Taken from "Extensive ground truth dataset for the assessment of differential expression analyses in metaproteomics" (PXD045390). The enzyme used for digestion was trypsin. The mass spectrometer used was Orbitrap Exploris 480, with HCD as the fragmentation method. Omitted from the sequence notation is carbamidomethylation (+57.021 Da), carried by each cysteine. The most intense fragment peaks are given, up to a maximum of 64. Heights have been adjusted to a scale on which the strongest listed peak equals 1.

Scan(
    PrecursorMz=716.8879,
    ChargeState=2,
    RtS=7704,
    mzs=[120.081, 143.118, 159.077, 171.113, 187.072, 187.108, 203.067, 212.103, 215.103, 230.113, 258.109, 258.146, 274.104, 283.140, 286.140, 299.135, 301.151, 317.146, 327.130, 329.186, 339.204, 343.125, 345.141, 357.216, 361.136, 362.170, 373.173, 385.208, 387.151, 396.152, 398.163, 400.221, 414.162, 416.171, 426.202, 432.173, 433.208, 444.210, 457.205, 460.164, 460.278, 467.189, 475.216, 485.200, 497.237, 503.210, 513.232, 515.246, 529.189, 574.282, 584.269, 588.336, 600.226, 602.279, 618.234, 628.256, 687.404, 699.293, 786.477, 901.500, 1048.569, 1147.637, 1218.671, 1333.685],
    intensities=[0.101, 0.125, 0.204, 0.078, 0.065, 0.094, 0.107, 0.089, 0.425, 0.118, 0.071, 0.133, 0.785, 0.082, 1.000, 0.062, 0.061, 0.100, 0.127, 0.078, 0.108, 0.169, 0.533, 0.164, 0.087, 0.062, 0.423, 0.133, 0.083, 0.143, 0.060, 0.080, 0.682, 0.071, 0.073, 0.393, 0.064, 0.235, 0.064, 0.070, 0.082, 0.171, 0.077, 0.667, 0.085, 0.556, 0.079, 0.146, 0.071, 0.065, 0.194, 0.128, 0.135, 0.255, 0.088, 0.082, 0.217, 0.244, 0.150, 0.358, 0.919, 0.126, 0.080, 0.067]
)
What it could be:
1. VDAVFDVVQAELK (confidence 0.98)
Modified residues: none
Calculated mass: 1431.7609 Da
Error: +0.2 ppm
Bonds covered: 8 of 12
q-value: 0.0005
Observed mass: 1431.761 Da
Cleavage: one end was not made by the enzyme
Marked peaks:
* 120.081 = immonium F
* 187.108 = a2
* 215.103 = b2
* 258.146 = a3
* 286.140 = b3
* 357.216 = a4
* 362.170 = int VFD
* 385.208 = b4
* 433.208 = int DAVF
* 460.278 = y4
* 588.336 = y5
* 687.404 = y6
* 786.477 = y7
* 901.500 = y8
* 1048.569 = y9
* 1147.637 = y10
* 1218.671 = y11